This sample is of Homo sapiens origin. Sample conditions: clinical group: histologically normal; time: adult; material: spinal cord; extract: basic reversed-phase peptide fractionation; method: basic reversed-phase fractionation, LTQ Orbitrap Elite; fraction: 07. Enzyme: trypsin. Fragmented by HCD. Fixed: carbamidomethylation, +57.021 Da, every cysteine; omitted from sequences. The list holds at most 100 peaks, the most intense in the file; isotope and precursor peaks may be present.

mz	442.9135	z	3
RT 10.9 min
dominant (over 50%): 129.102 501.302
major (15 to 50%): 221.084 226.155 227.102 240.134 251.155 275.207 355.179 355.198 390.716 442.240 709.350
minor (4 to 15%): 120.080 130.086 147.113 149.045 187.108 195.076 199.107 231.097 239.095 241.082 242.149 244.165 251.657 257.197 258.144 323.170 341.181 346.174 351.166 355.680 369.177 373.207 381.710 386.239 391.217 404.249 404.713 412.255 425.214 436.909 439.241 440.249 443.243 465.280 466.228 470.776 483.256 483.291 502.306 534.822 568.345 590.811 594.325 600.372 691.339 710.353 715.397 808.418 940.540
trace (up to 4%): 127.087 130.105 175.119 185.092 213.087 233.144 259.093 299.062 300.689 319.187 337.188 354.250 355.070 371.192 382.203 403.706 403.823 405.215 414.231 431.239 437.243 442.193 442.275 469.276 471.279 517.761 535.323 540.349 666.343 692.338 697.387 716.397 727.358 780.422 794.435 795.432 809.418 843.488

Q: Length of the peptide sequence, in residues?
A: Its length is 11 residues.

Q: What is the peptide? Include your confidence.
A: EEKPKDVPEKK 99%

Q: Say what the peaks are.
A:
129.10	y1-18
130.09	y1-17
130.11	y1-18 13C
147.11	y1
185.09	b3-18(2+)
199.11	int(PE-28)
226.16	int(KP)
227.10	int(PE)
231.10	a2
240.13	int(EK-18)
241.08	b2-18
242.15	y4-18(2+)
251.16	y4(2+)
251.66	y4(2+) 13C
257.20	y2-18
258.14	int(EK)
259.09	b2
275.21	y2
300.69	y5(2+)
337.19	int(EKP-18)
341.18	int(PKD)
354.25	int(KPK)
355.18	b6-18(2+)
355.20	int(EKP)
355.68	b6-18(2+) 13C
369.18	b3-18
386.24	y3-18
404.25	y3
404.71	b7-18(2+)
405.22	b7-18(2+) 13C
436.91	prec-18(3+)
437.24	prec-18(3+) 13C
440.25	int(PKDV)
466.23	b4-18
469.28	int(KPKD)
470.78	y8(2+)
471.28	y8(2+) 13C
483.29	y4-18
501.30	y4
502.31	y4 13C
517.76	b9-18(2+)
534.82	y9(2+)
535.32	y9(2+) 13C
590.81	b10(2+)
594.33	b5-18
600.37	y5
666.34	int(PKDVPE)
697.39	y6-18
709.35	b6-18
710.35	b6-18 13C
715.40	y6
716.40	y6 13C
727.36	b6
808.42	b7-18
809.42	b7-18 13C
843.49	y7
940.54	y8

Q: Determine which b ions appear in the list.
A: b2, b6 and b10.